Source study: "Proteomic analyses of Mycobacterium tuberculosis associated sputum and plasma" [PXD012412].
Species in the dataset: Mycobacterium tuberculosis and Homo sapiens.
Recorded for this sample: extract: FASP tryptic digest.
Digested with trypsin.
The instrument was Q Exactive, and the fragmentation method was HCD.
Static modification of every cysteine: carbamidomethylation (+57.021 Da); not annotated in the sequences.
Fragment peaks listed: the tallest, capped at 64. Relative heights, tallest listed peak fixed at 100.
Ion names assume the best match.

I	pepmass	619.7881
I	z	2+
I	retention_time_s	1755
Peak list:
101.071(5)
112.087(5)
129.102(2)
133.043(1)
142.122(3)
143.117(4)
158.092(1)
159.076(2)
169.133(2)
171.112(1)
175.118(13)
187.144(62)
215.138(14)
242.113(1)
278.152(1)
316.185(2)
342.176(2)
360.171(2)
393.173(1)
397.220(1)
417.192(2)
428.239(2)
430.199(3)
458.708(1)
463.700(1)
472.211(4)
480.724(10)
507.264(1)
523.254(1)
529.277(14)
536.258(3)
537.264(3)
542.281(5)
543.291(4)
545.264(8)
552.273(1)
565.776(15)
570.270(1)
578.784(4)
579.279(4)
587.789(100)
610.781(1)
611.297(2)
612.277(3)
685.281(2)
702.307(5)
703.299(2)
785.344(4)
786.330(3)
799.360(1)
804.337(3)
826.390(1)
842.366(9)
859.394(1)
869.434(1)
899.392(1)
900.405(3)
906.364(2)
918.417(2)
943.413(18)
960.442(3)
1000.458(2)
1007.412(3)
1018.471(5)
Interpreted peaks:
R-NH3 immonium 112.087
C(cam) immonium 133.043
y1-NH3 158.092
y1 175.118
a2 187.144
b2 215.138
b3 316.185
y5 2+ 360.171
y3-NH3 428.239
y4-NH3 542.281
p-CH4SO 2+ 587.789
p-H2O 2+ 610.781
y5-NH3 702.307
y7-CH4SO 859.394
y7-NH3 906.364
y8-CH4SO 960.442
b9-CH4SO 1000.458
y8-NH3 1007.412
Shortlist:
1) TITGM(+15.99)CNNRR, 90%
Share of listed intensity explained: 57% | Bonds covered: 4 of 9 | Source protein: Myeloperoxidase (MPO, P05164) | Protein positions: 175-184 | Species: Homo sapiens | Observed mass: 1237.562 Da | Stretches of unproven order: T1-I2, G4-M5, C6-R9